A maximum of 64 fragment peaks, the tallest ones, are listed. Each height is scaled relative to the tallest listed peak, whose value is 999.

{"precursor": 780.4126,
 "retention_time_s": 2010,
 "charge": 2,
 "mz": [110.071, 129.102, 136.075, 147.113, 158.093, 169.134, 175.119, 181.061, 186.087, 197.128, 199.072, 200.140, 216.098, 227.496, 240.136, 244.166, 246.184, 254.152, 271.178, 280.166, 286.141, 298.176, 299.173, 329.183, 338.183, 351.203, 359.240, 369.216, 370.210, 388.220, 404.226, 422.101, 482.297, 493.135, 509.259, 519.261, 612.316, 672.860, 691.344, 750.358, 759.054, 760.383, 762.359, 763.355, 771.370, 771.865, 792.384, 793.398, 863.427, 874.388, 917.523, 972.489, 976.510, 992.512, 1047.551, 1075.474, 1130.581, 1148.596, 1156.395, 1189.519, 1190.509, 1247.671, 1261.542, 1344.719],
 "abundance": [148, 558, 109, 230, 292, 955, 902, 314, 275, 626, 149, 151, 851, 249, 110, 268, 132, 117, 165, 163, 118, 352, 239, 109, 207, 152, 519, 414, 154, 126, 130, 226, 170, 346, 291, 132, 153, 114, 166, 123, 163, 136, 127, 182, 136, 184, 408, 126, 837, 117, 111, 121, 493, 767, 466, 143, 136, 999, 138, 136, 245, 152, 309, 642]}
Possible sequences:
1. SQPVTAIATTAMGSPK - 99%
Mods: none | Calculated mass: 1558.8025 Da | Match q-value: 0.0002 | Protein: Tenascin (TNC, F1MRZ6) | Protein's organism: Bos taurus | Order not fixed by the main ion series: S1-Q2, T10-A11, G13-S14
Fragment ions: y1 147.113, y2 244.166, y4 388.220, y5 519.261, y7 691.344, y8 792.384, y9 863.427, y10 976.510, y11 1047.551, y12 1148.596, y13 1247.671, y14 1344.719, y14++ 672.860, b2 216.098, y1-H2O 129.102, y4-H2O 370.210, y12-H2O 1130.581, b2-NH3 199.072, int. PVT-H2O 280.166, int. PVT 298.176, int. PVTA 369.216, int. PVTAI 482.297

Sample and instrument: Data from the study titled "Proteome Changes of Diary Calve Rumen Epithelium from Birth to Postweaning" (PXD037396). Sample organism: Bos taurus. The sample: strain: Holstein; material: rumen epithelium. Protease: trypsin. Run on Q Exactive HF, fragmented with HCD.